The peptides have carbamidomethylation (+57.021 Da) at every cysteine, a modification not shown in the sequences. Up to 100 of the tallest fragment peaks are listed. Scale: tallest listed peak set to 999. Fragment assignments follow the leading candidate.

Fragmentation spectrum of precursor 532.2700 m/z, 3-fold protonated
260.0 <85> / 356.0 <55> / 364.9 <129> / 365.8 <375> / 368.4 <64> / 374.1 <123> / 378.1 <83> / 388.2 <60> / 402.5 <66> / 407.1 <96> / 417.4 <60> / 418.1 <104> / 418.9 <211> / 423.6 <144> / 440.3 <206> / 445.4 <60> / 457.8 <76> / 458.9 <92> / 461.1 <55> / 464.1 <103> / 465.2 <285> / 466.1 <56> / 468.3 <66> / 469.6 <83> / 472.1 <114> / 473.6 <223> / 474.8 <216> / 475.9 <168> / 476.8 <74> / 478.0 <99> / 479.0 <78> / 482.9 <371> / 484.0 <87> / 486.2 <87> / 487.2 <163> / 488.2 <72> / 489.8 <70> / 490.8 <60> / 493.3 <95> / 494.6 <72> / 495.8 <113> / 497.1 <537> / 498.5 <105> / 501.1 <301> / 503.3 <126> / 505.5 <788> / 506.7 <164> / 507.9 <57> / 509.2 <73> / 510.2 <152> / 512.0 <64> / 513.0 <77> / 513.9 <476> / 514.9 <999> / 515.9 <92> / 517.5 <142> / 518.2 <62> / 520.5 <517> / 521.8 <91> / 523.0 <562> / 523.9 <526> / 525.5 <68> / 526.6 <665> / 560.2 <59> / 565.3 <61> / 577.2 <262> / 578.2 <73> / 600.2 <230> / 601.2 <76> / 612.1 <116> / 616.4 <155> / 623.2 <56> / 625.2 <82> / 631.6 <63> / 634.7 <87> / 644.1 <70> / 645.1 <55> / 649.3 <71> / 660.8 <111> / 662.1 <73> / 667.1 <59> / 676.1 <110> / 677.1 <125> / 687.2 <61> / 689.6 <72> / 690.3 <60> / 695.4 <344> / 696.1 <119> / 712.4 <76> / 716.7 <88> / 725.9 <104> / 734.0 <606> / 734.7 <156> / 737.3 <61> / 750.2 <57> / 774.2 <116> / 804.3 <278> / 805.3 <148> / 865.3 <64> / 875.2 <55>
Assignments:
388.2 → y3 +LKK
501.1 → y4 +L
616.4 → y5 +D
365.8 → y6++ +N
612.1 → y10++
734.0 → y12++ +DE
520.5 → b4
649.3 → b5 +E
750.2 → b6 +T
865.3 → b7 +D
660.8 → b11++
526.6 → prec-H2O+++
Possible sequences: {"KDEFETDNDLLKK": 0.99}
Modified residues: none | Formula: C69H111N17O26 | Matched intensity: 19% | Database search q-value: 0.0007 | Observed mass: 1593.788 Da | Order taken from the database: D2-E3

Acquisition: The specimen is from Pieris rapae rapae. Conditions of this sample: health: wild-caught adult male. The proteins had been digested by trypsin. Data were collected with CID fragmentation on Orbitrap Fusion Lumos. Fragments were measured at unit resolution, so match them within 0.5 m/z.